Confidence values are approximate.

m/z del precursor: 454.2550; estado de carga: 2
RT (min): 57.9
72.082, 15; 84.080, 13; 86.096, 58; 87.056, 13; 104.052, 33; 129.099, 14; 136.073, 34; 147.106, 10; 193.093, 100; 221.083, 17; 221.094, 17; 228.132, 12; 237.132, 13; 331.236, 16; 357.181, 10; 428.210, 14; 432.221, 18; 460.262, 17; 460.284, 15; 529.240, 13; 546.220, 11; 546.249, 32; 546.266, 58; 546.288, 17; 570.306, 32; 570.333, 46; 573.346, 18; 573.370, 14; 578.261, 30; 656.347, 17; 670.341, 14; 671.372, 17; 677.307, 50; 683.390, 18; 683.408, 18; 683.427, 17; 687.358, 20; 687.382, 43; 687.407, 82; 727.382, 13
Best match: GYNIEALK (99%)
Calculated mass: 906.4811 Da
Mass error: +15.8 ppm
Backbone bonds with an ion: 4 of 7
From protein: Nucleoside diphosphate kinase (Lreu_0202, A5VHZ8)
Location: 32-39
Organism: Limosilactobacillus reuteri
Neutral mass: 906.495 Da
Residues the ladder does not order: G1-Y2, A6-K8
Peak labels: 331.236 y3 +ALK; 460.284 y4 +E; 573.370 y5 +I; 687.407 y6 +N; 221.094 b2 +GY; 193.093 a2; 357.181 internal NIE; 84.080 immonium K-NH3; 86.096 immonium L/I; 87.056 immonium N; 136.073 immonium Y

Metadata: Recorded for this sample: organism: Lactobacillus reuteri; strain: ATCC 23272; material: cell pellet; time: 60 h growth; medium: MRS broth, anaerobic. The digesting enzyme was trypsin. Instrument = TripleTOF 5600.